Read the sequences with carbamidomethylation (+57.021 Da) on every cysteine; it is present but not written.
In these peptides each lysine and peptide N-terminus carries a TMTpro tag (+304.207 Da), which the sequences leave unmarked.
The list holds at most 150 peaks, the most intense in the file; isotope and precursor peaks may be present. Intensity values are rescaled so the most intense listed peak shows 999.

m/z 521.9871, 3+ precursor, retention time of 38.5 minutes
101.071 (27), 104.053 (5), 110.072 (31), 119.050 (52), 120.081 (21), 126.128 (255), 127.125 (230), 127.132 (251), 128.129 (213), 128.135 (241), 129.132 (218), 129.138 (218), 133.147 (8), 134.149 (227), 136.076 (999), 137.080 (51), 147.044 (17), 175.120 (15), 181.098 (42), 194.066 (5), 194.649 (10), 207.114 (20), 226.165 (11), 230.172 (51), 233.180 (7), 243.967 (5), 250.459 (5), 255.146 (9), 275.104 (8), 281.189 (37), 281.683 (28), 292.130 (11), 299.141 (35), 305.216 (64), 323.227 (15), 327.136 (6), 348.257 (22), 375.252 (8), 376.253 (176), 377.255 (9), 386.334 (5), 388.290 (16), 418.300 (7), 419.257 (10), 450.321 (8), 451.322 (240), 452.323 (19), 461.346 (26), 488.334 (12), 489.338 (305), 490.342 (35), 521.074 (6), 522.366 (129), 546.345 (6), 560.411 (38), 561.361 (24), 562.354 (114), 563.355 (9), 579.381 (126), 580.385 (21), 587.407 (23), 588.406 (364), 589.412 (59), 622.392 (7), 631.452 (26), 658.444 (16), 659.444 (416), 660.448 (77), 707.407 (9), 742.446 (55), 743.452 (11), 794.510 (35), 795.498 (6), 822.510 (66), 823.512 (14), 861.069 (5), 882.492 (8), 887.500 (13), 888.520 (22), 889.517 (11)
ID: ALVAYYQK - 99%
Elemental formula: C62[13C]14H120N12[15N]4O18 | Precursor mass error: +4.9 ppm | Explained intensity: 89% | Source protein: Small ribosomal subunit protein uS9 (Rps16, P14131) | Protein positions: 91-98 | Species: Mus musculus | Order not fixed by the main ion series: none
Annotation: y1 at 451.322 | y1++ at 226.165 | y2 at 579.381 | y3 at 742.446 | b1 at 376.253 | b2 at 489.338 | b3 at 588.406 | b4 at 659.444 | b5 at 822.510 | y2-NH3 at 562.354 | y2-NH3++ at 281.683 | y4-H2O at 887.500 | a1 at 348.257 | a2 at 461.346 | a3 at 560.411 | a4 at 631.452 | a5 at 794.510 | internal-YQ at 292.130 | internal-YY-CO at 299.141 | internal-YY at 327.136 | imm Q at 101.071 | imm Y at 136.076 | intact tag at 305.216 | reporter ion at 126.128 | reporter ion at 127.125 | reporter ion at 127.132 | reporter ion at 128.129 | reporter ion at 128.135 | reporter ion at 129.132 | reporter ion at 129.138 | reporter ion at 133.147 | reporter ion at 134.149 | imm Y isotope at 137.080 | b1 isotope at 377.255 | y1 isotope at 452.323 | b2 isotope at 490.342 | y2-NH3 isotope at 563.355 | y2 isotope at 580.385 | b3 isotope at 589.412 | b4 isotope at 660.448 | y3 isotope at 743.452 | b5 isotope at 823.512

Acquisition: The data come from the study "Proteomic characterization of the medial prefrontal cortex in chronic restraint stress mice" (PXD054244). The analysed material came from Mus musculus. Sample conditions: material: medial prefrontal cortex. Digest: trypsin. Instrument = Orbitrap Fusion Lumos.